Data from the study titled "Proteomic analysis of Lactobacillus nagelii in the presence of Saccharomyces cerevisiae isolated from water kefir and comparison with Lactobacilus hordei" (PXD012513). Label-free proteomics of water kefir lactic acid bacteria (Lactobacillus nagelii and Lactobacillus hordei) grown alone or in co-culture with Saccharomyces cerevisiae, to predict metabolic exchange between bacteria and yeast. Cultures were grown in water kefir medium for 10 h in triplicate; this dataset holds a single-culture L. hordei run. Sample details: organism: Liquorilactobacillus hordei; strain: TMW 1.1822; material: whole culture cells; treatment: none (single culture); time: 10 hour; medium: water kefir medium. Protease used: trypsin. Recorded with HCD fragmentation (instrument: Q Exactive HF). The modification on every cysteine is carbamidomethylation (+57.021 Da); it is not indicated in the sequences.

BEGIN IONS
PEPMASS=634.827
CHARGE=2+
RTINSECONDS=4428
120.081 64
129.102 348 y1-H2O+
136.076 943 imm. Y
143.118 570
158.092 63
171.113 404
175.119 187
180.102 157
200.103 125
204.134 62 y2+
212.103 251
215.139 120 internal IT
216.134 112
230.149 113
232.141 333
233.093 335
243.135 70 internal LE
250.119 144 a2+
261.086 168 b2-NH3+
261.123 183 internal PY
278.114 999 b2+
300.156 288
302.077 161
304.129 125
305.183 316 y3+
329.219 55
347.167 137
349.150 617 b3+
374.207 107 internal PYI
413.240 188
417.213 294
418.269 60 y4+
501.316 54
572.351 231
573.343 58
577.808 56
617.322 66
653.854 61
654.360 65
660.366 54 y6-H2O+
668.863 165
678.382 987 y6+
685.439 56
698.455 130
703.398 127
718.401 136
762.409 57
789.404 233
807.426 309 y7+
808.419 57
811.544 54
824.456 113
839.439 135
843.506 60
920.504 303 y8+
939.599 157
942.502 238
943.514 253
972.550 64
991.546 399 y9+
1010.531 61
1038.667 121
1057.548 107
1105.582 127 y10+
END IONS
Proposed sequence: YNALEPYITGK - 0.99
Mods: none
Calculated mass: 1267.6449 Da
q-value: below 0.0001
Neutral mass: 1267.639 Da
Residues the ladder does not order: P6-Y7, G10-K11
Another precursor seems to contribute: TKVQILSPIIR/2 at m/z 634.41, with y1+ 175.119, b2+ 230.149, b3+ 329.219, y6+ 698.455, y7+ 811.544, y8+ 939.599, y9+ 1038.667